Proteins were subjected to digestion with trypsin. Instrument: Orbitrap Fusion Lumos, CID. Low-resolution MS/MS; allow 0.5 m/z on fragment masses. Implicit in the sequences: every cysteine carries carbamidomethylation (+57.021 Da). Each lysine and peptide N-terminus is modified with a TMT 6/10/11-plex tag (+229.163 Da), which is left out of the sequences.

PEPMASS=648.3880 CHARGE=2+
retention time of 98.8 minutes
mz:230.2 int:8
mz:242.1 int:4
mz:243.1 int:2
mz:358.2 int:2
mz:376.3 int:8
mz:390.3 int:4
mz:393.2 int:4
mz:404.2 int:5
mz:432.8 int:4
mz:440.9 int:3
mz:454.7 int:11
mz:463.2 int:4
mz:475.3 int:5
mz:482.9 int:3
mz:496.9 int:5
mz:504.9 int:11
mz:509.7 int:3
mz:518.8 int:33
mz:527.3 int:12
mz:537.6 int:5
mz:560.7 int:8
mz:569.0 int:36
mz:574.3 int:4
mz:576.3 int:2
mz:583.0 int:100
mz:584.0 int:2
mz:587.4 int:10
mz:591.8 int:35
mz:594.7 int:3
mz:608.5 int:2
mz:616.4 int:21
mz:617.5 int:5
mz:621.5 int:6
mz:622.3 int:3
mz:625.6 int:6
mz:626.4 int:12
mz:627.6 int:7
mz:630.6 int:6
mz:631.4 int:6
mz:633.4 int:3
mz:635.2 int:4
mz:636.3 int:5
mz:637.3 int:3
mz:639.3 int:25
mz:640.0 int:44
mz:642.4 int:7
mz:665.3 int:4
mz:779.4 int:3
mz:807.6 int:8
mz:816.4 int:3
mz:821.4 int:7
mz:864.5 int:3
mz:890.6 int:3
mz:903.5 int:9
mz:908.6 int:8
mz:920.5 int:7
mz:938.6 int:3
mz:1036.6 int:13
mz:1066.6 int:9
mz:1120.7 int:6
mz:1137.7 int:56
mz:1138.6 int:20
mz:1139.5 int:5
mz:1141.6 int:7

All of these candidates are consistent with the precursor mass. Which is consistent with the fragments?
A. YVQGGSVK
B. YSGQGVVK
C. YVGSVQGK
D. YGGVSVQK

Final answer: B, YSGQGVVK.

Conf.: 99%
Explained peaks:
p-H2O(2+): 639.3
y7: 903.5
y1: 376.3
b6: 821.4
b7: 920.5
y2: 475.3
b4: 665.3
y3: 574.3
b1: 393.2
y6: 816.4
y1-H2O: 358.2